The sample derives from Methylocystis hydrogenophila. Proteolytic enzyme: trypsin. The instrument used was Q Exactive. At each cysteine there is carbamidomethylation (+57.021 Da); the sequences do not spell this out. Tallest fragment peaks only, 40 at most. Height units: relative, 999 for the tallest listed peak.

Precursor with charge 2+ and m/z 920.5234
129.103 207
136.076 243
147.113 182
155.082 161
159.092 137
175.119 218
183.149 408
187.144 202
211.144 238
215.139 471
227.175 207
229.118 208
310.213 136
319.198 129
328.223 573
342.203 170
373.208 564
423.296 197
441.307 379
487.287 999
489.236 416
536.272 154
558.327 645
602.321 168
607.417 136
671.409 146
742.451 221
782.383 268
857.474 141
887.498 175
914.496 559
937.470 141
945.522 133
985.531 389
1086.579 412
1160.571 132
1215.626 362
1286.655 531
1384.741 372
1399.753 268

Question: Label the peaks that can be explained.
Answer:
487.29  y5
558.33  y6
328.22  b3
373.21  y4-NH3
914.50  y10
1286.66  y14
215.14  b2
1086.58  y12
985.53  y11
441.31  b4
1215.63  y13
1399.75  y15
742.45  y8
129.10  y1-H2O
227.18  int(IL)
187.14  a2
423.30  b4-H2O
147.11  y1
671.41  y7
857.47  y9
607.42  b6-H2O
310.21  b3-H2O
319.20  y3

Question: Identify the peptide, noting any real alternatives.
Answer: TILLLAETAGDAIAPATAK (prob. 0.99)

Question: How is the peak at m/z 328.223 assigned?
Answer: At m/z 328.223: b3, corresponding to the first 3 residues (TIL), charge 1+.

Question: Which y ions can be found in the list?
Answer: y1, y3, y5, y6, y7, y8, y9, y10, y11, y12, y13, y14 and y15.